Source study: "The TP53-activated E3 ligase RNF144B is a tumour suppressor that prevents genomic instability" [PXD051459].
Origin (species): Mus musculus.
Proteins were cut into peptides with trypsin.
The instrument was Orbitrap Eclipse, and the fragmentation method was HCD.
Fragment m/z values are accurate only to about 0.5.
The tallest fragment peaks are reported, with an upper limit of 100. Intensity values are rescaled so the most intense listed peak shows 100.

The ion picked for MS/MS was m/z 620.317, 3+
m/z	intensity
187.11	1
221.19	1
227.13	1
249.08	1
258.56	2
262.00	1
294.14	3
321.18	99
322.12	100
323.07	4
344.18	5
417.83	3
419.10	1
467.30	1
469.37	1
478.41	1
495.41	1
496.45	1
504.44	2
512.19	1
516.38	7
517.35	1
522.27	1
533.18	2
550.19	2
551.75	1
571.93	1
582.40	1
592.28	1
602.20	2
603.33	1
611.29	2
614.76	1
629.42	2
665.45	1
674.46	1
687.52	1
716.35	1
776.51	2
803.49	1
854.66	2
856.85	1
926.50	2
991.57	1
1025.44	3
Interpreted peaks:
ion	m/z
y9	1025.44
b5	550.19
b6++ +H	344.18
b7++ +F	417.83
Shortlist:
#1 HADILHFVDDLAHLDK	85%
Elemental formula: C84H127N23O25; Intensity explained: 4%; Backbone bonds with an ion: 3 of 15; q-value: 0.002; Protein's organism: Mus musculus